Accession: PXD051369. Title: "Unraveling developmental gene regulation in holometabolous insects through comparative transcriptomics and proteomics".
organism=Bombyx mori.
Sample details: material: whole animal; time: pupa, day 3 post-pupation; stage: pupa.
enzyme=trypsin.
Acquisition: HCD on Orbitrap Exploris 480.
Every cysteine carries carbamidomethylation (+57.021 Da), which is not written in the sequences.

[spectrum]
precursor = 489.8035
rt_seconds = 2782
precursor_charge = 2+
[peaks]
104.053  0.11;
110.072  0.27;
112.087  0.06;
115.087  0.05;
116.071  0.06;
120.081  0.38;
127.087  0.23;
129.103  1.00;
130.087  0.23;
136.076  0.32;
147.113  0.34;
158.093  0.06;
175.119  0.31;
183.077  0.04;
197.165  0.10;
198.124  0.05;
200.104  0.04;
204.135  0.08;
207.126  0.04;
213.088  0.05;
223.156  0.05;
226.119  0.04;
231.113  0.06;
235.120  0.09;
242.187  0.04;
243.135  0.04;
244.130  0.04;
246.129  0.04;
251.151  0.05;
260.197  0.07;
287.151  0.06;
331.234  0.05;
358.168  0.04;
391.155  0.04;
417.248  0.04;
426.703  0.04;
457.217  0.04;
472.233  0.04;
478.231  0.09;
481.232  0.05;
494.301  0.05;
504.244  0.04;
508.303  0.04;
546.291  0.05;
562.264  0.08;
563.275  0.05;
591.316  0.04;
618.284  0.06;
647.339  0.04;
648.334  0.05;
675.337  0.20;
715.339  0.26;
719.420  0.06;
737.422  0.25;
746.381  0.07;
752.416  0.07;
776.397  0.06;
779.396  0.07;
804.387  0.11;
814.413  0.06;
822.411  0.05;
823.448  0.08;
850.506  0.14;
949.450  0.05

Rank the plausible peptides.
KLSGVYALK (0.99)

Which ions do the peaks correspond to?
[(129.103, "y1-18"), (130.087, "y1-17"), (136.076, "imm Y"), (147.113, "y1"), (226.119, "internal-SGV-18"), (242.187, "b2"), (244.130, "internal-SGV"), (260.197, "y2"), (331.234, "y3"), (417.248, "y8-17^2"), (494.301, "y4"), (737.422, "y7"), (850.506, "y8")]
Another precursor seems to contribute: KIEFPHPNEEAR (3+), giving y1 175.119, y4 504.244, y5 618.284, y6 715.339, b6 752.416, y8 949.450